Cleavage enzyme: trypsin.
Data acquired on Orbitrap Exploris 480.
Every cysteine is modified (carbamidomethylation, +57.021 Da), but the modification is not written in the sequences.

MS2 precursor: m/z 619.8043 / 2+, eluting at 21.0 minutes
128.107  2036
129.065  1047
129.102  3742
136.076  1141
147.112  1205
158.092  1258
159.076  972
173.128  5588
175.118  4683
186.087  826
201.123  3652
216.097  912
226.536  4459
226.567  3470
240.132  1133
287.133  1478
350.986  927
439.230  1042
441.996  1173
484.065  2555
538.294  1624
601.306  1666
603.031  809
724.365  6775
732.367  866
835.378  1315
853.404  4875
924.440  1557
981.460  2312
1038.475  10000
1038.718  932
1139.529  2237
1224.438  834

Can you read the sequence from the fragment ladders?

Neutral precursor mass: 1237.594 Da, from m/z 619.8043 at charge 2+.

From the C-terminus, the y series, with water plus one proton (19.018) as its origin:
y1 175.118: +156.100 = R
y3 439.230: +264.112 = possibly T + Y (order not shown)
y4 538.294: +99.064 = V
y(n) 724.365: +186.071 = possibly W, or A + D, or E + G (order not shown)
y(n) 853.404: +129.039 = E
y(n) 924.440: +71.036 = A
y(n) 981.460: +57.020 = G
y(n) 1038.475: +57.015 = G
y(n) 1139.529: +101.054 = T
From the last y ion to the intact peptide (MH+): 99.07 = V

These singly charged ions give only part of the sequence: VTGGAE[gap 186.071]V[gap 264.112]R.

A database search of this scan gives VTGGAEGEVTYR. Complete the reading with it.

The gap of 186.071 is GE, calculated 186.064.
The gap of 264.112 is TY, calculated 264.111.
Total: 1237.594 Da calculated, 1237.594 Da from the precursor.

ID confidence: firm, 99%
What each peak is:
mz,ion
129.065,int GA
136.076,imm(Y)
158.092,y1-NH3
159.076,int TG
173.128,a2
175.118,y1
186.087,int GGA
201.123,b2
216.097,int TGG
240.132,b3-H2O
287.133,int TGGA
439.230,y3
538.294,y4
724.365,y6
853.404,y7
924.440,y8
981.460,y9
1038.475,y10
1139.529,y11